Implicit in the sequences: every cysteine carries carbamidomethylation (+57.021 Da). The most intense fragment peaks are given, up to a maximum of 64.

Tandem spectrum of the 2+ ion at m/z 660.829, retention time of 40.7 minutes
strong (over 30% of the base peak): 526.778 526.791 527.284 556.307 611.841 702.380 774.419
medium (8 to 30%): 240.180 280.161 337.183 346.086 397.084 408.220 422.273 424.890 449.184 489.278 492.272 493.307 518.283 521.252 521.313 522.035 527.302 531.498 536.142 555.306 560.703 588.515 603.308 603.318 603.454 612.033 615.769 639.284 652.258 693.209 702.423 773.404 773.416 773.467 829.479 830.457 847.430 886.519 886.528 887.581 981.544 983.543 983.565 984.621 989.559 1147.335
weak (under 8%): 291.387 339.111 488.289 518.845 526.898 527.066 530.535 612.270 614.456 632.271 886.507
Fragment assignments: b4-H3PO4 337.183, y4 488.289, y9++ 492.272, b6-H3PO4 521.313, y10-H3PO4++ 526.791, y11-H3PO4++ 555.306, y5 603.308, precursor-H3PO4++ 611.841, y6 702.380, y7 773.416, y8 886.507, y9 983.543
Assignment: LGS[+79.9663]PLAVDEALR
Conf.: high, 99%
Matched intensity: 33%
Bonds covered: 6 of 11
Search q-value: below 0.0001

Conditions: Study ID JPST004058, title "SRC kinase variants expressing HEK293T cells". The sample analysed here came from Homo sapiens. The sample: strain: HEK293T; material: cell lysate; extract: TiO2 phosphopeptide enrichment. The digesting enzyme was trypsin.